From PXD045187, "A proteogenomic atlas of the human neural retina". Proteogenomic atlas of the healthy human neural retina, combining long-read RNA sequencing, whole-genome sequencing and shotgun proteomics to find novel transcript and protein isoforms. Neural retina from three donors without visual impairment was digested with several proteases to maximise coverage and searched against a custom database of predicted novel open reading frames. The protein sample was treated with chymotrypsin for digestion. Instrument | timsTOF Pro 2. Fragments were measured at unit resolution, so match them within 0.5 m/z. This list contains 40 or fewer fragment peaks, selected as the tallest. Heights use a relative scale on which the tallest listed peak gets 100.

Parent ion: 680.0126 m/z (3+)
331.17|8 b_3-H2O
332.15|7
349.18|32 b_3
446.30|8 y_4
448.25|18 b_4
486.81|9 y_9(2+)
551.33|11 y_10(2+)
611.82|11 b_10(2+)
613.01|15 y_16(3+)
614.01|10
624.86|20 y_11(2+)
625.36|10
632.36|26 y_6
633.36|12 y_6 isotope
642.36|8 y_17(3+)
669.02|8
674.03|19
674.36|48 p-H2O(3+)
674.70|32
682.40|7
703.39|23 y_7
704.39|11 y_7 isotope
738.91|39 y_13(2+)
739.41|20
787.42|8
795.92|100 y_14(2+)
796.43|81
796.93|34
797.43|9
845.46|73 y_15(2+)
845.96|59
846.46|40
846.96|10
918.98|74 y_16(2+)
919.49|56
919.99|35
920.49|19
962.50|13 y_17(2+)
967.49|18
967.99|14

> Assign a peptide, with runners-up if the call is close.
NSFVNDIFERIAGEASRL
Certainty: 0.99